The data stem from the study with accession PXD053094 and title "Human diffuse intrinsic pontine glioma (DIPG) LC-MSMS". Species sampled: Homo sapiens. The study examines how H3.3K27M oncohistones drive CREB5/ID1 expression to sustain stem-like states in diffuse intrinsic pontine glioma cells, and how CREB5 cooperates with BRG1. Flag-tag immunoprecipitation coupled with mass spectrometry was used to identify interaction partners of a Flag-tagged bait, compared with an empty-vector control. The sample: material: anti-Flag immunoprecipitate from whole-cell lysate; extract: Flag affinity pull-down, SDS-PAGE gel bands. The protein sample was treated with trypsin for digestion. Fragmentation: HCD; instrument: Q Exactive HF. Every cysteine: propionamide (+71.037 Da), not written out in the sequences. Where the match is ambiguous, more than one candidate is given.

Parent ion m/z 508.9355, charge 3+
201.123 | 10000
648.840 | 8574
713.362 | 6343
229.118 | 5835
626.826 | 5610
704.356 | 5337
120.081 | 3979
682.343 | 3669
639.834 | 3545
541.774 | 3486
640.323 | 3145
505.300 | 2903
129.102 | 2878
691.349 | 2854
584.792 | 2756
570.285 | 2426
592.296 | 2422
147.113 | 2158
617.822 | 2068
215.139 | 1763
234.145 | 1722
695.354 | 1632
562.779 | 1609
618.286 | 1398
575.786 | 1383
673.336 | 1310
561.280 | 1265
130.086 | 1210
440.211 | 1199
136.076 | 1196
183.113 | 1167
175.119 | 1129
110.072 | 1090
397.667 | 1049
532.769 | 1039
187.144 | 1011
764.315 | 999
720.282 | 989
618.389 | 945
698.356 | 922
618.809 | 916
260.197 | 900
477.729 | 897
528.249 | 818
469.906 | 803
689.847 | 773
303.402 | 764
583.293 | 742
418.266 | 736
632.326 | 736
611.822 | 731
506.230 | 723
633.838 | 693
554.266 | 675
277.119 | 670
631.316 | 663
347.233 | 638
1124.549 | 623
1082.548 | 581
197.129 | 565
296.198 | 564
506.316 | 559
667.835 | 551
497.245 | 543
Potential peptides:
1. VEITPESILSALSK + a calcium ion in place of two protons (+37.947 Da) (site open): 90%
Protein match: Regulation of nuclear pre-mRNA domain-containing protein 2 (RPRD2, Q5VT52) | Precursor neutral mass: 1523.785 Da
Interpreted peaks:
201.123 | 10000 (a2)
648.840 | 8574 (y12^2+)
713.362 | 6343 (y13^2+)
229.118 | 5835 (b2)
626.826 | 5610 (?)
704.356 | 5337 (y13-H2O^2+)
120.081 | 3979 (?)
682.343 | 3669 (?)
639.834 | 3545 (y12-H2O^2+)
541.774 | 3486 (y10^2+)
640.323 | 3145 (y12-NH3^2+)
505.300 | 2903 (y5)
129.102 | 2878 (y1-H2O)
691.349 | 2854 (?)
584.792 | 2756 (?)
570.285 | 2426 (?)
592.296 | 2422 (y11^2+)
147.113 | 2158 (y1)
617.822 | 2068 (?)
215.139 | 1763 (internal IT)
234.145 | 1722 (y2)
695.354 | 1632 (?)
562.779 | 1609 (?)
618.286 | 1398 (?)
575.786 | 1383 (?)
673.336 | 1310 (?)
561.280 | 1265 (?)
130.086 | 1210 (y1-NH3)
440.211 | 1199 (?)
136.076 | 1196 (?)
183.113 | 1167 (?)
175.119 | 1129 (?)
110.072 | 1090 (?)
397.667 | 1049 (?)
532.769 | 1039 (y10-H2O^2+)
187.144 | 1011 (internal IT-CO)
764.315 | 999 (?)
720.282 | 989 (?)
618.389 | 945 (?)
698.356 | 922 (?)
618.809 | 916 (?)
260.197 | 900 (?)
477.729 | 897 (?)
528.249 | 818 (?)
469.906 | 803 (?)
689.847 | 773 (?)
303.402 | 764 (?)
583.293 | 742 (y11-H2O^2+)
418.266 | 736 (y4)
632.326 | 736 (?)
611.822 | 731 (?)
506.230 | 723 (?)
633.838 | 693 (?)
554.266 | 675 (?)
277.119 | 670 (?)
631.316 | 663 (?)
347.233 | 638 (y3)
1124.549 | 623 (?)
1082.548 | 581 (y10)
197.129 | 565 (internal IT-H2O)
296.198 | 564 (?)
506.316 | 559 (?)
667.835 | 551 (?)
497.245 | 543 (?)